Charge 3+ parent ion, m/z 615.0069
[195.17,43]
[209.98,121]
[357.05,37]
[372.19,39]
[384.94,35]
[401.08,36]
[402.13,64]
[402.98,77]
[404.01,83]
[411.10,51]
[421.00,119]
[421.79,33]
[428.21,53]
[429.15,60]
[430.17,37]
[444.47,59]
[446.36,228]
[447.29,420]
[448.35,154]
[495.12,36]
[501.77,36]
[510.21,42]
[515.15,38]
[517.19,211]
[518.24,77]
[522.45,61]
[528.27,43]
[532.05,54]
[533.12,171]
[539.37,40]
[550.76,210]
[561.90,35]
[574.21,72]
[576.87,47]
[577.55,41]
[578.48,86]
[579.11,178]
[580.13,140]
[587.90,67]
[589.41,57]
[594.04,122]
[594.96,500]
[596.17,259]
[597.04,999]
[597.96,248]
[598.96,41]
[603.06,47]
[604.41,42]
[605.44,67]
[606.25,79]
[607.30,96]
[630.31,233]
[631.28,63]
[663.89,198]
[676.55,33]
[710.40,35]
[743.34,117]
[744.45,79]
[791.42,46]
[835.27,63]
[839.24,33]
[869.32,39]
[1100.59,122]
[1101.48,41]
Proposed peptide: FNLNVQAVDVLLDNIR (prob. 90%)
Mods: none | Calculated monoisotopic mass: 1841.9999 Da | Bonds covered: 5 of 15 | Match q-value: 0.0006 | Neutral mass: 1841.999 Da
Assignments:
y3	402.13
y4	517.19
y5	630.31
y6	743.34
y14 2+	791.42
b10	1100.59
b10 2+	550.76
b11 2+	607.30
b12 2+	663.89
b3-H2O	357.05
y4 isotope	518.24
y5 isotope	631.28
b10 isotope	1101.48

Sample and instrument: Proteolytic enzyme: trypsin. Which fragmentation method? CID. Fragments were measured at unit resolution, so match them within 0.5 m/z.